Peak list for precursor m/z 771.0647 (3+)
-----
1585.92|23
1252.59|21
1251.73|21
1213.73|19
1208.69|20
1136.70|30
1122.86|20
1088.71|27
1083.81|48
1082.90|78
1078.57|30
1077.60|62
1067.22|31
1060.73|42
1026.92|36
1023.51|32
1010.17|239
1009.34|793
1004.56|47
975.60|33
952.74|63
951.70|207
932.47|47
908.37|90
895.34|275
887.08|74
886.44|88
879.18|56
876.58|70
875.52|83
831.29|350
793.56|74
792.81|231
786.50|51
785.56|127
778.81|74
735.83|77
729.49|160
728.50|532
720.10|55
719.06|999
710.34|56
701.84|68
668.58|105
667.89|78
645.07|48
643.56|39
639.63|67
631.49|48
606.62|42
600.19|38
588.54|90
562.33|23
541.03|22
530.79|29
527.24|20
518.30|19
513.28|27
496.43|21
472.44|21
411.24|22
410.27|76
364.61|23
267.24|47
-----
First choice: FFDLQMQLLDK[+57.0215]FPIEGGQK
Conf.: 85%
Modified residues: carbamidomethylation on K11; Formula: C107H163N25O30S; Calculated mass: 2310.1718 Da; Mass error: +0.2 ppm; Intensity explained: 66%; Source protein: SH3 and PX domain-containing protein 2A (SH3PXD2A, Q5TCZ1); Protein's organism: Homo sapiens; Neutral mass: 2310.172 Da; Order not fixed by the main ion series: M6-L8, E15-K19
Fragment ions:
-----
1585.92|23 (unknown)
1252.59|21 (b10 13C)
1251.73|21 (b10)
1213.73|19 (unknown)
1208.69|20 (unknown)
1136.70|30 (b9)
1122.86|20 (unknown)
1088.71|27 (unknown)
1083.81|48 (unknown)
1082.90|78 (unknown)
1078.57|30 (unknown)
1077.60|62 (unknown)
1067.22|31 (unknown)
1060.73|42 (y9)
1026.92|36 (unknown)
1023.51|32 (b8)
1010.17|239 (unknown)
1009.34|793 (y17(2+))
1004.56|47 (unknown)
975.60|33 (unknown)
952.74|63 (unknown)
951.70|207 (y16(2+))
932.47|47 (unknown)
908.37|90 (unknown)
895.34|275 (y15(2+))
887.08|74 (unknown)
886.44|88 (y15-H2O(2+) or y15-NH3(2+))
879.18|56 (unknown)
876.58|70 (unknown)
875.52|83 (y8)
831.29|350 (y14(2+))
793.56|74 (unknown)
792.81|231 (b12(2+))
786.50|51 (unknown)
785.56|127 (unknown)
778.81|74 (unknown)
735.83|77 (unknown)
729.49|160 (y7 13C)
728.50|532 (y7)
720.10|55 (unknown)
719.06|999 (b11(2+))
710.34|56 (unknown)
701.84|68 (unknown)
668.58|105 (unknown)
667.89|78 (unknown)
645.07|48 (y11(2+))
643.56|39 (unknown)
639.63|67 (unknown)
631.49|48 (y6)
606.62|42 (unknown)
600.19|38 (unknown)
588.54|90 (y10(2+))
562.33|23 (unknown)
541.03|22 (unknown)
530.79|29 (y9(2+))
527.24|20 (unknown)
518.30|19 (y5)
513.28|27 (unknown)
496.43|21 (unknown)
472.44|21 (unknown)
411.24|22 (b3 13C)
410.27|76 (b3)
364.61|23 (unknown)
267.24|47 (a2)
-----

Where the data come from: The sample material stems from Homo sapiens. Experimental condition: strain: MDA-MB-231; material: cells; extract: avidin pulldown of biotinylated proteins. Protein digestion was performed with trypsin. These spectra were measured on LTQ Orbitrap Velos. Expect fragment mass errors of up to 0.5 m/z.